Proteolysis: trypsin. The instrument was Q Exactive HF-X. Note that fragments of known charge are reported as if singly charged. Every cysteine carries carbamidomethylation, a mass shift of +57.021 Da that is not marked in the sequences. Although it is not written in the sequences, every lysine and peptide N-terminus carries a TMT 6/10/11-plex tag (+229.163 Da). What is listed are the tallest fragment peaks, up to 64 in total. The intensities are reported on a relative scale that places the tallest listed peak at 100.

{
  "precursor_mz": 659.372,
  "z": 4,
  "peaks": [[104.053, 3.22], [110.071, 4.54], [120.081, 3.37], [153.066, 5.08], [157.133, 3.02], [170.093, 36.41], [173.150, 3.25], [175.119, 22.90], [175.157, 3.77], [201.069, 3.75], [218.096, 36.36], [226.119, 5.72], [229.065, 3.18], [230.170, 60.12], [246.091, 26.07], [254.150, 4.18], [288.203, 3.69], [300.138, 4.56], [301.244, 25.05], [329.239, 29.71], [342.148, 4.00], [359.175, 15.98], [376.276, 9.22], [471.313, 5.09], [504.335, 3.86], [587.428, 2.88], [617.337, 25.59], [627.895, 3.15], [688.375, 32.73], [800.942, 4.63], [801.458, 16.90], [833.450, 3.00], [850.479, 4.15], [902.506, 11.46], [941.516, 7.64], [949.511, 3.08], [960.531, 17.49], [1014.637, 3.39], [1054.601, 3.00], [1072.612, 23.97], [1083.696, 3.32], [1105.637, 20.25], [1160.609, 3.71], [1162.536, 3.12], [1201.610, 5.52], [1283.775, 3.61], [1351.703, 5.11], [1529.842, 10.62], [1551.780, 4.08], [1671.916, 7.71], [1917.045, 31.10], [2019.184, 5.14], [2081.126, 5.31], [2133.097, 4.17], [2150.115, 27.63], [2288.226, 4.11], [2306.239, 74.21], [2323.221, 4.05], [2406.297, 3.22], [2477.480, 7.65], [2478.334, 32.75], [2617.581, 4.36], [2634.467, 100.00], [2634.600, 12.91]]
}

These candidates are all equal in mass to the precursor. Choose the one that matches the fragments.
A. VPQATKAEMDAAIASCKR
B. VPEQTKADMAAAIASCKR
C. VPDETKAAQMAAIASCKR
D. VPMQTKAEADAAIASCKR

(A)

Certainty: near certain, 99%
Fragment assignments: 104.053 (immonium M), 175.119 (y1), 230.170 (cleaved tag), 301.244 (a1), 329.239 (b1), 800.942 (b11++), 833.450 (y5-NH3), 850.479 (y5), 1083.696 (b6), 1105.637 (y8), 1283.775 (b8), 1351.703 (y10), 1529.842 (b10), 1551.780 (y12), 1671.916 (b12), 2081.126 (y15), 2288.226 (y17-H2O), 2306.239 (y17), 2634.467 (precursor)